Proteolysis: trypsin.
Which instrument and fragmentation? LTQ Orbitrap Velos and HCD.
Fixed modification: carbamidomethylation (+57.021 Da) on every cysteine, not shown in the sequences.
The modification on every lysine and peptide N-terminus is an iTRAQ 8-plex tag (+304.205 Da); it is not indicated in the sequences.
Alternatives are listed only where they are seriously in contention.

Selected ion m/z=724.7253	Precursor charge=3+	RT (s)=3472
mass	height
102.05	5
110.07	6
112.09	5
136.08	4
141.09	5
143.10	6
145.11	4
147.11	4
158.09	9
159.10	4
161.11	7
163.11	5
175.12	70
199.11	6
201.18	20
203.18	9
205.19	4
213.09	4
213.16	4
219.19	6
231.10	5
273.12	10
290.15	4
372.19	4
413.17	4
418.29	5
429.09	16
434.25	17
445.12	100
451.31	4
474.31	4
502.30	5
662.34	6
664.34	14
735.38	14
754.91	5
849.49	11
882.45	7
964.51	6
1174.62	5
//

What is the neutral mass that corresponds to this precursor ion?
Using (m/z − 1.00728) × 3, the mass is 2171.154 Da.

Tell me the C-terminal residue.
It is arginine (R).

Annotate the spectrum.
immonium E at 102.05 | immonium R-NH3 at 112.09 | y1-NH3 at 158.09 | y1 at 175.12 | int(TE-H2O) at 213.09 | int(VL) at 213.16 | int(TE) at 231.10 | y2-NH3 at 273.12 | y2 at 290.15 | y3-NH3 at 372.19 | b1 at 434.25 | y4 at 502.30 | b9++ at 662.34 | b3 at 664.34 | b4 at 735.38 | y13++ at 754.91 | y7 at 849.49 | b5 at 882.45 | y8 at 964.51 | y10-NH3 at 1174.62

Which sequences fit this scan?
ETEAFVARDFTVLVDR (firm)

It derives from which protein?
Peroxisomal ATPase PEX1 (Pex1, D3ZZB2, Rattus norvegicus), residues 775 to 790.

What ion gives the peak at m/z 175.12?
At m/z 175.12 the ion is y1, which denotes the last residue (R), charge 1+.

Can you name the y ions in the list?
y1, y2, y4, y7, y8 and y13.